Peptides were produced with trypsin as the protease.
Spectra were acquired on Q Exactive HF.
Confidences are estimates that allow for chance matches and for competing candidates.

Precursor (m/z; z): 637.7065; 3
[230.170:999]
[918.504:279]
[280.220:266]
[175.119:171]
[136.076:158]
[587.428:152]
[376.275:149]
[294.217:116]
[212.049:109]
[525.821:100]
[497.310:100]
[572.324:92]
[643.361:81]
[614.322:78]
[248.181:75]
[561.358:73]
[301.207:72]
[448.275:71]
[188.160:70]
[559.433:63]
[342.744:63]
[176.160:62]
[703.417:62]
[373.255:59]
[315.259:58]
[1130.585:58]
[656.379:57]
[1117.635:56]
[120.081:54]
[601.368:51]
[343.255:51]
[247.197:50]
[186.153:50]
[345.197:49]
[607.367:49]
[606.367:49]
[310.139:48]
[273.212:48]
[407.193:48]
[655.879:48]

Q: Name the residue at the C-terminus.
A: R, that is, arginine.

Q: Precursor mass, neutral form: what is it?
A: Subtract 1.00728 from the m/z and multiply the result by 3: 1910.098 Da.

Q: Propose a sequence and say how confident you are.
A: [TMT6plex]-K[TMT6plex]PPPDGPYVEVVR
ID confidence: secure

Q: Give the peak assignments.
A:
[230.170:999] cleaved tag
[918.504:279] y8
[280.220:266] none
[175.119:171] y1
[136.076:158] Imm-Y
[587.428:152] b1
[376.275:149] none
[294.217:116] b1++
[212.049:109] none
[525.821:100] b6++
[497.310:100] b5++
[572.324:92] none
[643.361:81] none
[614.322:78] y11++
[248.181:75] none
[561.358:73] none
[301.207:72] none
[448.275:71] none
[188.160:70] none
[559.433:63] a1
[342.744:63] b2++
[176.160:62] none
[703.417:62] none
[373.255:59] y3
[315.259:58] none
[1130.585:58] y10
[656.379:57] b8++ iso1
[1117.635:56] none
[120.081:54] none
[601.368:51] y5
[343.255:51] none
[247.197:50] none
[186.153:50] none
[345.197:49] none
[607.367:49] none
[606.367:49] none
[310.139:48] int. PPD
[273.212:48] none
[407.193:48] int. PPPD
[655.879:48] b8++
Likely interfering peptide: [TMT6plex]-DINAYNGETPTEK[TMT6plex], charge 3, m/z 637.34; its peaks: y1 376.275, b3 572.324, y3 606.367, b4 643.361, y4 703.417